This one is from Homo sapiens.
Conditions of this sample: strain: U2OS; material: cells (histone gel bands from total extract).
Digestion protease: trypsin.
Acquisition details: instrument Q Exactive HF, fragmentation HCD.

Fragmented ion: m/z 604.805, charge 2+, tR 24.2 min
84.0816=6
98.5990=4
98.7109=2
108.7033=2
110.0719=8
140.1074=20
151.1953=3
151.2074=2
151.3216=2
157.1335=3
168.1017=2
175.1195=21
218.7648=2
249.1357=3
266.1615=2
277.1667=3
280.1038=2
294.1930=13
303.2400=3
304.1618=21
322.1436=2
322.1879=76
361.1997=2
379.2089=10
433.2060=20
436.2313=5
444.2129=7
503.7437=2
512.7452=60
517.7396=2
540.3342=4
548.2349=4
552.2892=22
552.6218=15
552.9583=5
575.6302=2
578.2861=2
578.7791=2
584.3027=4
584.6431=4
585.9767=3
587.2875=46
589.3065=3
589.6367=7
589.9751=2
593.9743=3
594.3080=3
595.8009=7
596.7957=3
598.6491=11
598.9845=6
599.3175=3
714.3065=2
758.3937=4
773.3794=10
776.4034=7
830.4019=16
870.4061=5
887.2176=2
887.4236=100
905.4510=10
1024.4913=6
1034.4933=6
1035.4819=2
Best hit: K[+56.0262]HGGPKDEER
Est. probability: 0.75
Other candidates: [+56.0262]-KHGGPKDEER 0.10
Organism: Homo sapiens
Observed mass: 1207.595 Da
Assigned peaks for the first candidate:
84.0816=6 imm. K-NH3
98.5990=4 none
98.7109=2 none
108.7033=2 none
110.0719=8 imm. H
140.1074=20 none
151.1953=3 none
151.2074=2 none
151.3216=2 none
157.1335=3 a1
168.1017=2 none
175.1195=21 y1
218.7648=2 none
249.1357=3 none
266.1615=2 none
277.1667=3 none
280.1038=2 none
294.1930=13 a2
303.2400=3 none
304.1618=21 y2
322.1436=2 none
322.1879=76 b2
361.1997=2 b3-H2O
379.2089=10 b3
433.2060=20 y3
436.2313=5 b4
444.2129=7 y8^2
503.7437=2 y9-H2O^2
512.7452=60 y9^2
517.7396=2 none
540.3342=4 none
548.2349=4 y4
552.2892=22 none
552.6218=15 none
552.9583=5 none
575.6302=2 none
578.2861=2 none
578.7791=2 none
584.3027=4 none
584.6431=4 none
585.9767=3 none
587.2875=46 none
589.3065=3 none
589.6367=7 none
589.9751=2 none
593.9743=3 none
594.3080=3 none
595.8009=7 precursor-H2O^2
596.7957=3 none
598.6491=11 none
598.9845=6 none
599.3175=3 none
714.3065=2 none
758.3937=4 b7-H2O
773.3794=10 y6
776.4034=7 b7
830.4019=16 y7
870.4061=5 none
887.2176=2 none
887.4236=100 y8
905.4510=10 b8
1024.4913=6 y9
1034.4933=6 b9
1035.4819=2 none